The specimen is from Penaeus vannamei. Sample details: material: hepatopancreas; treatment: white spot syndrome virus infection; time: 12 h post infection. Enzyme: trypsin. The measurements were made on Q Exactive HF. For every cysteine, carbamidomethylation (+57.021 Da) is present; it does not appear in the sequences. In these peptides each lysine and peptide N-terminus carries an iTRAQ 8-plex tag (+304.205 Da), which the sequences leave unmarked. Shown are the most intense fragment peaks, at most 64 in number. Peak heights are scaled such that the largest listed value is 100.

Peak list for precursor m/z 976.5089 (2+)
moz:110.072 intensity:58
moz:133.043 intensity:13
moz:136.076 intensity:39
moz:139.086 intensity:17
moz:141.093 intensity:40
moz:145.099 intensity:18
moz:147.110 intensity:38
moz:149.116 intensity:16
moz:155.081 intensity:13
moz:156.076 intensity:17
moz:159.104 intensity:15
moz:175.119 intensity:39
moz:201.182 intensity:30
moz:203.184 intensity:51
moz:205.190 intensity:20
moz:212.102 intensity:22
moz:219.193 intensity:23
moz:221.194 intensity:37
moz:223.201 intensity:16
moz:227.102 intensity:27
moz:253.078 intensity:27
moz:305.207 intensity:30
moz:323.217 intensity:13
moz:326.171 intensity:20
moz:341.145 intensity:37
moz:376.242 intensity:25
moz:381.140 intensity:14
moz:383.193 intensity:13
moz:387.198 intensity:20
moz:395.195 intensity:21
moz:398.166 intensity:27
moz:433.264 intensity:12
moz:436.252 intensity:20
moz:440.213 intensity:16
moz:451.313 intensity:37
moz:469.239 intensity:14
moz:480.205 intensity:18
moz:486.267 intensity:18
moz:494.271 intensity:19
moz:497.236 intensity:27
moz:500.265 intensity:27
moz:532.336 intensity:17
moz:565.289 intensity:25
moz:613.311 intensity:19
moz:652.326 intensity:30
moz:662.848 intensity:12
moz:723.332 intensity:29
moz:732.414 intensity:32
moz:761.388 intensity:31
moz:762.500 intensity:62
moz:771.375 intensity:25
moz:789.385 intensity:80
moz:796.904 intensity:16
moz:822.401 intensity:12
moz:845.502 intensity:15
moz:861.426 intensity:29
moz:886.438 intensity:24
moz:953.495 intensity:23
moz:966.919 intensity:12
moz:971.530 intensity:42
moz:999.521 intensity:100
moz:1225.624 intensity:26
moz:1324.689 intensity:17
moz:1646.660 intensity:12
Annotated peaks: 953.50 is y9 | 436.25 is b1 | 565.29 is b2 | 652.33 is b3 | 789.39 is b4 | 886.44 is b5 | 999.52 is b6 | 1225.62 is b8 | 613.31 is b8^2 | 1324.69 is b9 | 662.85 is b9^2 | 796.90 is b12^2 | 861.43 is b13^2 | 771.38 is b4-H2O | 761.39 is a4 | 971.53 is a6 | 326.17 is internal PEV | 341.15 is internal PNE | 383.19 is internal PEVG | 398.17 is internal GPNE | 440.21 is internal PNEV | 110.07 is imm H
Hits:
1) MESHPIPEVGPNEVL - 0.99
Calculated mass: 1951.0028 Da; Error: +0.2 ppm; Bonds covered: 10 of 14; Protein match: Sorbitol dehydrogenase (C7M84_011997, A0A3R7SPP5); Position in protein: 15-29